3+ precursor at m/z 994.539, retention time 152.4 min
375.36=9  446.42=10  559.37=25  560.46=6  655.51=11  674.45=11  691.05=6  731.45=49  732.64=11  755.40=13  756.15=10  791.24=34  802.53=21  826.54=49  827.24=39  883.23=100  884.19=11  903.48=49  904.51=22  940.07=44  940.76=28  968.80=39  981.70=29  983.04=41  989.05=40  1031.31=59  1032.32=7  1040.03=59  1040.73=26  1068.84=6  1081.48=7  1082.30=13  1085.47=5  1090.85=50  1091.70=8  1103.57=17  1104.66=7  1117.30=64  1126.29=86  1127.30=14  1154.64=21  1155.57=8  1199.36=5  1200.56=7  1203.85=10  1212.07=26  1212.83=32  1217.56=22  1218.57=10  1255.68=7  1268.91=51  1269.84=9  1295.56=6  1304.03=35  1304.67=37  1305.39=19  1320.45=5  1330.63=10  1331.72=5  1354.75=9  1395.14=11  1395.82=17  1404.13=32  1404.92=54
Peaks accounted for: 375.36 y(3) +TVR, 446.42 y(4) +A, 559.37 y(5) +I, 674.45 y(6) +D, 731.45 y(7) +G, 802.53 y(8) +A, 903.48 y(9) +T, 1103.57 y(11) +TV, 1217.56 y(12) +N, 1330.63 y(13) +L, 1255.68 y(25)++, 1320.45 y(26)++ +E, 655.51 b(10)++, 691.05 b(11)++ +A, 755.40 b(12)++ +E, 791.24 b(13)++ +A, 826.54 b(14)++ +A, 883.23 b(15)++ +L, 940.07 b(16)++ +N, 1040.03 b(18)++ +TV, 1090.85 b(19)++ +T, 1126.29 b(20)++ +A, 1154.64 b(21)++ +G, 1212.07 b(22)++ +D, 1268.91 b(23)++ +I, 1304.67 b(24)++ +A, 1354.75 b(25)++ +T, 1404.13 b(26)++ +V, 1085.47 y(11)-H2O, 1200.56 y(12)-NH3, 981.70 b(17)-H2O++, 1117.30 b(20)-H2O++, 560.46 y(5) M+1, 732.64 y(7) M+1, 904.51 y(9) M+1, 1104.66 y(11) M+1, 1218.57 y(12) M+1, 1331.72 y(13) M+1
Ranking:
1. (tmt)-LEAARPALEEAEAALNTVTAGDIATVR (very strong, 99%)
PTMs: a TMT 6/10/11-plex tag on the N-terminus
Chemical formula: C125[13C]4H218N35[15N]O44
Monoisotopic mass: 2980.6032 Da
Share of listed intensity explained: 65%
Protein match: Dynein axonemal heavy chain 8 (DNAH8, A0A671YVZ2)
Location: 2656-2682
Residues the ladder does not order: A3-E10, T17-V18

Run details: Derived from Sparus aurata. The digestion used trypsin. Tandem mass spectra were obtained by CID. The fragment scans are low resolution (about ±0.5 m/z).